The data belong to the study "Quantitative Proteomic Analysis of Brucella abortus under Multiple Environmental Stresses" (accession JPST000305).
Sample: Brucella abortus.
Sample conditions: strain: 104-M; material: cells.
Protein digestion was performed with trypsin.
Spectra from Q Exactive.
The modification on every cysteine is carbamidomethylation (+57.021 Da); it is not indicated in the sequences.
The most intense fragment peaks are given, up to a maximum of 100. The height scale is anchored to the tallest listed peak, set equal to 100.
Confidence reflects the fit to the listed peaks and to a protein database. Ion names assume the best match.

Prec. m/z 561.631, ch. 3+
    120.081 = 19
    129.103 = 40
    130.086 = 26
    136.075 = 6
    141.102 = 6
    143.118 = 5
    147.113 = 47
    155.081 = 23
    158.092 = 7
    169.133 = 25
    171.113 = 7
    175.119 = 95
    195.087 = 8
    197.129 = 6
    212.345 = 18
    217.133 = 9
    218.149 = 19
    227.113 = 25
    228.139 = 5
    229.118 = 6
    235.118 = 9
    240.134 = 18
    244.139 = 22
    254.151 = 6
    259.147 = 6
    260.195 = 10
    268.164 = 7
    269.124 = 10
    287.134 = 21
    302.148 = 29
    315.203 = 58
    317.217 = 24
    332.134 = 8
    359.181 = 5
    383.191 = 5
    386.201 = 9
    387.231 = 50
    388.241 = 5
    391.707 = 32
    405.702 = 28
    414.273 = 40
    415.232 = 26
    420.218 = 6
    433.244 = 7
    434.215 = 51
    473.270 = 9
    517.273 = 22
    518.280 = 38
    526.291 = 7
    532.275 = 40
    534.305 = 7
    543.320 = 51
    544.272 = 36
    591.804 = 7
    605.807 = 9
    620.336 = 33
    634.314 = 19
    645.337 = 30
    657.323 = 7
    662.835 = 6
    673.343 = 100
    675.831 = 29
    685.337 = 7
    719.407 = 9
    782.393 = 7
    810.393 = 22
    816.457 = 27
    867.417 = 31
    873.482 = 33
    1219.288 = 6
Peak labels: 147.113 [y1] | 218.149 [y2] | 315.203 [y3] | 473.270 [y5] | 620.336 [y6] | 719.407 [y7] | 816.457 [y8] | 873.482 [y9] | 244.139 [b2] | 673.343 [b6] | 810.393 [b7] | 405.702 [b7++] | 867.417 [b8] | 434.215 [b8++] | 532.275 [b10++] | 605.807 [b11++] | 634.314 [b12++] | 129.103 [y1-H2O] | 130.086 [y1-NH3] | 662.835 [y13-H2O++] | 227.113 [b2-NH3] | 675.831 [b13-H2O++] | 155.081 [int. PG] | 169.133 [int. PV-CO] | 195.087 [int. HG] | 197.129 [int. PV] | 254.151 [int. GPV] | 302.148 [int. PGF] | 120.081 [Imm-F]
Best candidate: SRPGFQHGPVFGTPAK (99%)
PTMs: none
Molecular formula: C77H115N23O20
Protein match: Homoserine dehydrogenase (hom, Q57CM2)
Position in protein: 322-337
Organism: Brucella abortus
Measured neutral mass: 1681.871 Da
Stretches of unproven order: S1-R2, P3-Q6